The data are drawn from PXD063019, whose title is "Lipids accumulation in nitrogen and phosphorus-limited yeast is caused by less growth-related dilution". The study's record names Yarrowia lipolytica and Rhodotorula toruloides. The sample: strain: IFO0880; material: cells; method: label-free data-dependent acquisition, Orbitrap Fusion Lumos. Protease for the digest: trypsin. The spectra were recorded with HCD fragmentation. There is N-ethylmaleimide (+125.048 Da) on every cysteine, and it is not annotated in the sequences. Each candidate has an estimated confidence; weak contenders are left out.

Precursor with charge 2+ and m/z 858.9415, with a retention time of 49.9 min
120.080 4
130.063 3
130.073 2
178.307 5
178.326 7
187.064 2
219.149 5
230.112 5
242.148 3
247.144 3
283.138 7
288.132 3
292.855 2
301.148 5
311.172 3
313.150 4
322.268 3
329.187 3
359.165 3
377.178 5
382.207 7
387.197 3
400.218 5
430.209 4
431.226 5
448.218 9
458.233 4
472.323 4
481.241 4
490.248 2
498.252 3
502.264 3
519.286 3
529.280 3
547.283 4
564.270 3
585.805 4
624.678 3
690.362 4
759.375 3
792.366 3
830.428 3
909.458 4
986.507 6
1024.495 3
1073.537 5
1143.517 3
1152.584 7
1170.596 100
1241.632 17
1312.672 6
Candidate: VFSAAAPSGAPATVEVDK
Certainty: good
Chemical formula: C76H121N19O26
Calculated monoisotopic mass: 1715.8730 Da
Neutral mass: 1715.868 Da
Matched peaks: y4 (490.25), y6 (690.36), y10 (986.51), y11 (1073.54), y12 (1170.60), y12++ (585.81), y13 (1241.63), y14 (1312.67), b2 (247.14), b6 (547.28), y12-H2O (1152.58), b4-H2O (387.20), b5-H2O (458.23), b6-H2O (529.28), a2 (219.15), a6 (519.29), int SAA (230.11), int SAAA (301.15), int AAAP (311.17), int APSG (313.15), int FSAA (377.18), int PSGAPA (481.24), int PATVE (498.25), imm(F) (120.08)